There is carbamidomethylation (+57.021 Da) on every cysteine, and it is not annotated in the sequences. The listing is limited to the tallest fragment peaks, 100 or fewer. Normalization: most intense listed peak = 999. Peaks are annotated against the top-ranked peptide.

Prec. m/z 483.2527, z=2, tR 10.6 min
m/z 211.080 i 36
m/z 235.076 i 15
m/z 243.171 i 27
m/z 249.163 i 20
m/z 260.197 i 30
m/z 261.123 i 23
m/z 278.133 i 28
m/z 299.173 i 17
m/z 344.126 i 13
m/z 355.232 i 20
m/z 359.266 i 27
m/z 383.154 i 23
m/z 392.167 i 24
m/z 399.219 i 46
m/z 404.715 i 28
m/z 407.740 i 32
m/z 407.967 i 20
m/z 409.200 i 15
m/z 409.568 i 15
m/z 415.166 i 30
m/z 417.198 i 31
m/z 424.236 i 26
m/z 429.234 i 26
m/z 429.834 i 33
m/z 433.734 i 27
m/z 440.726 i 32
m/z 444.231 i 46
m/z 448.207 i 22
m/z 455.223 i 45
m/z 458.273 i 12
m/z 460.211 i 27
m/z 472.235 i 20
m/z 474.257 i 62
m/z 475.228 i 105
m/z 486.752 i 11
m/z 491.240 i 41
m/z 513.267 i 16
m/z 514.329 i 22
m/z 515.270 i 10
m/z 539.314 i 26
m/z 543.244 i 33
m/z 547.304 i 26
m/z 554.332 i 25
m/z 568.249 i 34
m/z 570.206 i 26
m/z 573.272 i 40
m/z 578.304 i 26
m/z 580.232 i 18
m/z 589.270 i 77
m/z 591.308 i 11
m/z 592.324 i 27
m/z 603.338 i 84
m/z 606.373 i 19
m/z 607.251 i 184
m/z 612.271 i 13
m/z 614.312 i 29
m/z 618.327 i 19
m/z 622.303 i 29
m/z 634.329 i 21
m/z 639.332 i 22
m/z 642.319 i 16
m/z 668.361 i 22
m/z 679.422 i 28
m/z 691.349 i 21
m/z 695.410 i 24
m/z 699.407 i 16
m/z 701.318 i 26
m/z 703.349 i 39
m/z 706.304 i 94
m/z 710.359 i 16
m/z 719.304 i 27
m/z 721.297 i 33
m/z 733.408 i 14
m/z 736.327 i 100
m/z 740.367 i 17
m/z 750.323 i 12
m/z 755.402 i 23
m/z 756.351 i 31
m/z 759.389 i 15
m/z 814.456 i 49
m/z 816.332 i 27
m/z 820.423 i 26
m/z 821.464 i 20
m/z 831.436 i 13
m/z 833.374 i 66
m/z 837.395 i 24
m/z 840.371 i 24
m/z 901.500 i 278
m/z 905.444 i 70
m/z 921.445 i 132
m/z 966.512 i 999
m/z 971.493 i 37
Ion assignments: 260.197 -> y(2) +LK, 359.266 -> y(3) +V, 603.338 -> y(5) +ED, 235.076 -> b(2) +SM[+15.9949], 607.251 -> b(5) +KED, 706.304 -> b(6) +V, 243.171 -> y(2)-NH3, 299.173 -> b(3)-CH4SO, 543.244 -> b(5)-CH4SO
Best hit: SM[+15.9949]KEDVLK
Match confidence: 90%
Precursor error: +0.9 ppm; Measured neutral mass: 964.491 Da; Order taken from the database: S1-M2, E4-D5, L7-K8

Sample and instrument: Organism: Flavobacterium johnsoniae. Proteolytic enzyme: trypsin. The instrument in this experiment was timsTOF Pro.